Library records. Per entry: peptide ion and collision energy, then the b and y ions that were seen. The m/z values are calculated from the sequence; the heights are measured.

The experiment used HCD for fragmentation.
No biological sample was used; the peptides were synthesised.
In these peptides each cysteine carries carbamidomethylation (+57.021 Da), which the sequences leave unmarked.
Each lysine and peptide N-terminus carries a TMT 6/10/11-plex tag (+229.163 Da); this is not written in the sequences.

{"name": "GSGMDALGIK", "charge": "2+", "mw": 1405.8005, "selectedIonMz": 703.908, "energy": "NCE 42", "m_z": [677.313,376.276,546.381,748.350,918.455,730.502,287.192,431.245,861.434,374.224,489.360,562.286,659.465,1031.539,845.529,1033.591,1120.623], "I": [1000,780,410,360,250,210,200,190,170,160,120,120,110,50,40,20,20], "label": ["b5","y1","y3","b6","b8","y5","b1","b3","b7","b2","y2","b4","y4","b9","y6","y8","y9"]}

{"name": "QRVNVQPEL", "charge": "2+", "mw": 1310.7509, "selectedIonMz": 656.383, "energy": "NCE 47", "m_z": [364.224,477.788,727.441,358.229,826.510,413.758,514.330,358.197,954.568,132.102,261.145,613.398,526.314,590.835], "I": [1000,478,359,315,250,207,196,174,130,120,87,76,54,11], "label": ["b4²⁺","b6²⁺","b4","b1","b5","b5²⁺","b2","y3","b6","y1","y2","b3","b7²⁺","b8²⁺"]}

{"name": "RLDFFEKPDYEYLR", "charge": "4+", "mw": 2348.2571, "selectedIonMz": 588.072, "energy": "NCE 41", "m_z": [307.695,743.372,536.305,955.452,175.119,451.266,519.284,193.639,868.448,614.382,633.673,858.399,803.953,1037.562,656.859,721.380,386.271,288.203,381.229,454.763,465.611,580.309,590.659,697.913,794.914,950.006,478.230,761.451,250.181,499.355,725.722,908.519,497.962,688.028,885.485,982.504], "I": [1000,420,400,370,360,160,120,110,110,100,100,100,90,90,80,70,60,50,50,50,50,50,50,50,50,40,30,30,20,20,20,20,10,10,10,10], "label": ["b3²⁺","y5","b9³⁺","y7","y1","y3","b6²⁺","b1²⁺","y11²⁺","b3","b11³⁺","y6","b9²⁺","b6","y8²⁺","y9²⁺","b1","y2","b4²⁺","b5²⁺","b7³⁺","y4","b10³⁺","b7²⁺","y10²⁺","b11²⁺","y7²⁺","b4","b2²⁺","b2","b13³⁺","b5","b8³⁺","b12³⁺","b10²⁺","y13²⁺"]}

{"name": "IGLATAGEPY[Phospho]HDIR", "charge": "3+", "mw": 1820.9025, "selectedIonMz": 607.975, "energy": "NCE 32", "m_z": [440.689,288.203,880.371,584.397,942.546,813.503,685.445,513.360,175.119,756.482,767.861,1066.435,569.240,533.721,783.319,540.289,400.276,403.230,1137.472,343.254,270.648,392.163], "I": [1000,850,690,380,340,330,320,220,200,170,170,140,110,80,80,70,60,50,50,40,30,30], "label": ["y6²⁺","y2","y6","b4","b8","b7","b5","b3","y1","b6","b12²⁺","y8","y9²⁺","y8²⁺","y5","y4","b2","y3","y9","b1","y4²⁺","y5²⁺"]}

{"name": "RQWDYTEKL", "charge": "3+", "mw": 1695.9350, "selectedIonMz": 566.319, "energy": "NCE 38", "m_z": [408.222,882.513,489.360,618.402,719.450,815.436,604.799,489.753,257.669,386.271,540.277,193.639,978.500,997.540,1208.590,700.409,1183.620,132.102,350.708], "I": [1000,240,210,190,190,110,70,60,50,50,40,30,30,30,30,20,20,10,10], "label": ["b4²⁺","y5","y2","y3","y4","b4","b7²⁺","b5²⁺","b2²⁺","b1","b6²⁺","b1²⁺","b5","y6","b7","b3","y7","y1","b3²⁺"]}